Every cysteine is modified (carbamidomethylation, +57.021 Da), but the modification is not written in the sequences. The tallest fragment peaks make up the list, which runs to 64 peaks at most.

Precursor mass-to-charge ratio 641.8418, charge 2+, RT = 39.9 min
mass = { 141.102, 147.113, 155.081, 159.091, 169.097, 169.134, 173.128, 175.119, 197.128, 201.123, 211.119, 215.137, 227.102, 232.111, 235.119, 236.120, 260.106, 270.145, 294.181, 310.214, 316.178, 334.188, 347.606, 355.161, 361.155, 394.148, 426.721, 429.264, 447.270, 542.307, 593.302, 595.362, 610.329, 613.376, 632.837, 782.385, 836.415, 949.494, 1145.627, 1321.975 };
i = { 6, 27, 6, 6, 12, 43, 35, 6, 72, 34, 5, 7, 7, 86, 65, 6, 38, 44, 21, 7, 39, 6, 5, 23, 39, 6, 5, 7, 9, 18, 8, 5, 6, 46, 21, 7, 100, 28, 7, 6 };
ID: HPVIPEQSTFK (prob. 0.99)
Mods: none
Formula: C59H91N15O17
Error: -2.1 ppm
Bond coverage: 7 of 10
Protein: SGT1 homolog, MIS12 kinetochore complex assembly cochaperone (SUGT1, A0A9L0S3F5)
Protein positions: 239-249
Measured neutral mass: 1281.669 Da
Cleavage: one end was not made by the enzyme
Stretches of unproven order: P5-E6, Q7-T9
Fragment assignments: 836.42 is y7 | 235.12 is b2 | 316.18 is b3-H2O | 949.49 is y8 | 147.11 is y1 | 355.16 is int PEQ | 294.18 is y2 | 632.84 is p-H2O 2+ | 447.27 is b4 | 593.30 is y5-NH3 | 310.21 is int PVI | 1145.63 is y10 | 429.26 is b4-H2O | 334.19 is b3 | 610.33 is y5

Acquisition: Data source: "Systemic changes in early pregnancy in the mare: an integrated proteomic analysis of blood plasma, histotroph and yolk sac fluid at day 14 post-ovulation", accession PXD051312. Species sampled: Equus caballus. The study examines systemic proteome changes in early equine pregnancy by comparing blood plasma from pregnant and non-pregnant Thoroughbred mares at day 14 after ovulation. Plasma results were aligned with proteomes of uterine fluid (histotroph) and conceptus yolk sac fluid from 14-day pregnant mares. Cleaved with trypsin. Peptide fragmentation: HCD.